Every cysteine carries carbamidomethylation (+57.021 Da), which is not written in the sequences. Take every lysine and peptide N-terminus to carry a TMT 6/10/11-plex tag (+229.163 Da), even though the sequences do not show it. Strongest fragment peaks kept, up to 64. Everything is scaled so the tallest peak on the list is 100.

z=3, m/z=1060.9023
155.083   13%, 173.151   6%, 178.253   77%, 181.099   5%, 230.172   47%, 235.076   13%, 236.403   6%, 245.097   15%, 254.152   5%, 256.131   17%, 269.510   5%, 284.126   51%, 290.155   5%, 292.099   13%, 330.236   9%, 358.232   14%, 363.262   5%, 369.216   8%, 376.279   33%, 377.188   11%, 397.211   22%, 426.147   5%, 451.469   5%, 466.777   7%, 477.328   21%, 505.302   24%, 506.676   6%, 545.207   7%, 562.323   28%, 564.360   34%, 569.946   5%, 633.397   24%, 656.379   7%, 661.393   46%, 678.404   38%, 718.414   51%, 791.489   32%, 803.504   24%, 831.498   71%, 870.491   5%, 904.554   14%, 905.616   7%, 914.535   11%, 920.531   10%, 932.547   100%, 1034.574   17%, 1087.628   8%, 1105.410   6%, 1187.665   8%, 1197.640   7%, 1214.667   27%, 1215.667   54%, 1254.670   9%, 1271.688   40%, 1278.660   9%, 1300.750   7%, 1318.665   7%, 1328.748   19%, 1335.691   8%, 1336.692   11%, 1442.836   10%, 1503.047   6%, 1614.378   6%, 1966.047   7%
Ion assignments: 376.279 y(1); 477.328 y(2); 564.360 y(3); 678.404 y(4); 791.489 y(5); 920.531 y(6); 1034.574 y(7); 1278.660 y(9); 1335.691 y(10); 1966.047 y(16); 358.232 b(1); 505.302 b(2); 562.323 b(3); 661.393 b(4); 718.414 b(5); 831.498 b(6); 932.547 b(7); 1215.667 b(10); 1328.748 b(11); 1214.667 y(9)-CH4SO; 1271.688 y(10)-CH4SO; 1318.665 y(10)-NH3; 914.535 b(7)-H2O; 330.236 a(1); 633.397 a(4); 803.504 a(6); 904.554 a(7); 1187.665 a(10); 1300.750 a(11); 155.083 internal PG; 235.076 internal SM(ox); 245.097 internal PM(ox); 256.131 internal TPG; 284.126 internal PGE; 292.099 internal SM(ox)G; 369.216 internal GLTP; 397.211 internal PGEI; 230.172 whole tag; 1336.692 y(10) 13C
Call: QFGVGLTPGEIISM(ox)GIGPM(ox)NELNSTK - near certain
Modifications: oxidation on M14 and oxidation on M19
Calculated monoisotopic mass: 3179.6612 Da
Mass error: +7.5 ppm
Intensity explained: 81%
Organism: Desulfitobacterium hafniense

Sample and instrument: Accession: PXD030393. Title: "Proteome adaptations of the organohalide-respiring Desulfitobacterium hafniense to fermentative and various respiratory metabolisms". The biological source of the sample is Desulfitobacterium hafniense DCB-2. Experimental condition: strain: DCB-2; material: cells; extract: OFF-Gel peptide fraction; fraction: 02. Enzyme: trypsin. Instrument: Orbitrap Fusion Lumos, HCD.